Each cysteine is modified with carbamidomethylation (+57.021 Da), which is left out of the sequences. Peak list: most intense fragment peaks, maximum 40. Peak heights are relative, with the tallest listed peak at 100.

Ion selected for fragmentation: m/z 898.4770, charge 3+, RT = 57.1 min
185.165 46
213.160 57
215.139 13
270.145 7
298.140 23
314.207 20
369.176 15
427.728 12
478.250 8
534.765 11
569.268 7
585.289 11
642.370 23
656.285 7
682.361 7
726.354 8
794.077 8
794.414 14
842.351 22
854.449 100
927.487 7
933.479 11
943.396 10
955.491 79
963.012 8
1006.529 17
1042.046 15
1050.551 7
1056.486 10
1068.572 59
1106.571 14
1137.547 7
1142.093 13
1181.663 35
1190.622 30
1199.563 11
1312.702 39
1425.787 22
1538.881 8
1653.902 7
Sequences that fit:
1) VLTPAEASAEADIIMLLTPDTTHRK - high
Mods: none
Formula: C117H197N31O39S
Matched intensity: 85%
Cleavages seen: 17 of 24
What each peak is: y7 854.449; y8 955.491; y9 1068.572; b2 213.160; a2 185.165; y11 1312.702; y10 1181.663; y22++ 1190.622; internal PAE 298.140; y5 642.370; y12 1425.787; b3 314.207; y18++ 1006.529; internal PAEA 369.176; y19++ 1042.046; y22+++ isotope 794.414; y20++ 1106.571; y21++ 1142.093; internal LT 215.139; y7++ 427.728; y22+++ 794.077; y13 1538.881; y17++ 963.012; y8++ 478.250; internal TPA 270.145; y14 1653.902; y16++ 927.487; b12-H2O 1137.547

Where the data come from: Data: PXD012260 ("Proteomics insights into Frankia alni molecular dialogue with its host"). Taxonomy: Frankia alni ACN14a. Experimental condition: strain: ACN14a. The enzyme used for digestion was trypsin. Acquisition instrument: Q Exactive.